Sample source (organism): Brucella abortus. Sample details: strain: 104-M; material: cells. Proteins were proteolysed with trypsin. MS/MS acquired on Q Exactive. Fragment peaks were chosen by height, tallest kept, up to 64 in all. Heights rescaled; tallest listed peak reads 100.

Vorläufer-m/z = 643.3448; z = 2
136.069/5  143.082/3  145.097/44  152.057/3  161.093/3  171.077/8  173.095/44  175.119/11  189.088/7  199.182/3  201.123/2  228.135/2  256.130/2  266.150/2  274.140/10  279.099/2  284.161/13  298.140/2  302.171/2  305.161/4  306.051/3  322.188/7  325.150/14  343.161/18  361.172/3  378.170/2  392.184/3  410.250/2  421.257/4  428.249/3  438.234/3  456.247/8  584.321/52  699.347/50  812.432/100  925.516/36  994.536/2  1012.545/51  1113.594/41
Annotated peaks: [(175.119, "y1 +R"), (322.188, "y2 +F"), (421.257, "y3 +V"), (584.321, "y4 +Y"), (699.347, "y5 +D"), (812.432, "y6 +I"), (925.516, "y7 +I"), (1012.545, "y8 +S"), (1113.594, "y9 +T"), (173.095, "b2 +TA"), (274.140, "b3 +T"), (361.172, "b4 +S"), (305.161, "y2-NH3"), (994.536, "y8-H2O"), (256.130, "b3-H2O"), (343.161, "b4-H2O"), (456.247, "b5-H2O"), (145.097, "a2"), (161.093, "internal TS-CO"), (171.077, "internal TS-H2O"), (189.088, "internal TS"), (201.123, "internal SI"), (279.099, "internal DY"), (284.161, "internal TSI-H2O"), (302.171, "internal TSI"), (378.170, "internal DYV"), (392.184, "internal IDY")]
Candidates:
  TATSIIDYVFR, near certain, 99%
PTMs: none
Calculated mass: 1284.6714 Da
Mass error: +2.8 ppm
Bond coverage: 9 of 10
From protein: Vitamin B12-dependent ribonucleotide reductase (BruAb1_1048, Q57D87)
Position in protein: 1061-1071
Protein's organism: Brucella abortus
Order not shown by the fragments: T1-A2